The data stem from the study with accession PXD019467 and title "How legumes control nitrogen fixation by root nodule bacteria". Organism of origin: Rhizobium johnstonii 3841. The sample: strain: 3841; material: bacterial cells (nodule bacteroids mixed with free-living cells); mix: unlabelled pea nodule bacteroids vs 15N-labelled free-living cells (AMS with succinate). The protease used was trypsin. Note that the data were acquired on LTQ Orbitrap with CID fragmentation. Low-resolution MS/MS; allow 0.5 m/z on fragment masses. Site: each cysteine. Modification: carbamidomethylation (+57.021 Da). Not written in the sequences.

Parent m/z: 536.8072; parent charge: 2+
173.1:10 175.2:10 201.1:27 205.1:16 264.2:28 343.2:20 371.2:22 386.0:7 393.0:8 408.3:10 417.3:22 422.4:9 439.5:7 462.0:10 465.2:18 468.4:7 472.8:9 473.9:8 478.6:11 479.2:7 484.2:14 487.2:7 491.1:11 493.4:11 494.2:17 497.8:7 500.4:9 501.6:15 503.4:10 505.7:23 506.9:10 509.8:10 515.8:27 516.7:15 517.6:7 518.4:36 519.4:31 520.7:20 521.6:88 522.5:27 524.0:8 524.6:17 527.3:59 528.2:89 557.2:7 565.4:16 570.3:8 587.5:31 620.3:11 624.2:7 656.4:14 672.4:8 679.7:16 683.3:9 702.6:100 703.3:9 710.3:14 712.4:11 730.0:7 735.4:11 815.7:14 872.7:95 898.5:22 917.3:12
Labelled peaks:
a2: 173.1
y1: 175.2
b2: 201.1
b4: 371.2
y7++: 408.3
y3: 417.3
b5-H2O: 468.4
y9++: 493.4
parent-H2O++: 528.2
b6: 557.2
y5: 587.5
b7: 656.4
y6: 702.6
y8: 872.7
b9: 898.5
Putative IDs:
- SLGIDAVEIR, probability 99%
Mods: none
Chemical formula: C46H81N13O16
Mass error: +6.9 ppm
Share of listed intensity explained: 38%
Cleavages seen: 8 of 9
From protein: Xylose isomerase-like TIM barrel domain-containing protein (pRL110624, Q1M5B1)
Location: 27-36
Measured neutral mass: 1071.600 Da